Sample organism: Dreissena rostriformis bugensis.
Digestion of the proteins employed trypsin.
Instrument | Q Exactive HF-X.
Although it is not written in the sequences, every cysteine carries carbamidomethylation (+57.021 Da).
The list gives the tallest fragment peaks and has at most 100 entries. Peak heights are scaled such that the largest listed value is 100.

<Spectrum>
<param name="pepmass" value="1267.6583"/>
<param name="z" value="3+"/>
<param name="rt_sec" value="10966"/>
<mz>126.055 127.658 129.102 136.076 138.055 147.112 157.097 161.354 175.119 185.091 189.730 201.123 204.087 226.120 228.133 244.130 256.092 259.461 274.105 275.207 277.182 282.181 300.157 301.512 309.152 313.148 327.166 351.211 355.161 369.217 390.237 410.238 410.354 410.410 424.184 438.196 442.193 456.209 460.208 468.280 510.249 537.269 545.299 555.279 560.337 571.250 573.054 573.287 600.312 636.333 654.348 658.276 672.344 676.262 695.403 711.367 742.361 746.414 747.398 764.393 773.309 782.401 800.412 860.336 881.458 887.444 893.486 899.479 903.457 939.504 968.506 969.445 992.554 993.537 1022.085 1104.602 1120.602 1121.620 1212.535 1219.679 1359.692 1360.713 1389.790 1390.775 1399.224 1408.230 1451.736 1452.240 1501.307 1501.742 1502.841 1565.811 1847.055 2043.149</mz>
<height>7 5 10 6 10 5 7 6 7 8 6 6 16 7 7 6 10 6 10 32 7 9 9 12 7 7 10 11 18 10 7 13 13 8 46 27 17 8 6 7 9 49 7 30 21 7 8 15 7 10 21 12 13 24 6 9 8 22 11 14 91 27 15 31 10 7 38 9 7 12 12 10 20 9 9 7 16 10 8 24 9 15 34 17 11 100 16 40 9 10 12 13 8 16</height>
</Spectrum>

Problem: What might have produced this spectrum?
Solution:
1. EGSVSIVGAVSPPGGDFSDPVTAATLGIVQVFWGLDKK | secure, 99%

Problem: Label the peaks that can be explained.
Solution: 129.102 is y1-H2O+, 147.112 is y1+, 157.097 is VG internal, 185.091 is SP internal, 201.123 is SI internal, 228.133 is VQ internal, 244.130 is DK internal, 256.092 is b3-H2O+, 274.105 is b3+, 275.207 is y2+, 355.161 is b4-H2O+, 390.237 is y3+, 424.184 is PPGGD internal, 442.193 is b5-H2O+, 460.208 is b5+, 555.279 is b6-H2O+, 560.337 is y5+, 571.250 is PPGGDF internal, 573.287 is b6+, 654.348 is b7-H2O+, 672.344 is b7+, 695.403 is y12++, 711.367 is b8-H2O+, 746.414 is y6+, 782.401 is b9-H2O+, 800.412 is b9+, 881.458 is b10-H2O+, 893.486 is y7+, 899.479 is b10+, 968.506 is b11-H2O+, 992.554 is y8+, 1022.085 is y19++, 1120.602 is y9+, 1219.679 is y10+, 1359.692 is y26++, 1389.790 is y12+, 1399.224 is y27-H2O++, 1408.230 is y27++, 1451.736 is y28++, 1452.240 is y28++ isotope, 1501.307 is y29++, 1847.055 is y17+, 2043.149 is y19+

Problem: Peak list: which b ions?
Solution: b3, b5, b6, b7, b9 and b10.

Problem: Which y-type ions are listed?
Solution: y1, y2, y3, y5, y6, y7, y8, y9, y10, y12, y17, y19, y26, y27, y28 and y29.

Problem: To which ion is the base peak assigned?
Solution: m/z 1408.230 = y27++; the last 27 residues (PPGGDFSDPVTAATLGIVQVFWGLDKK), charge 2+.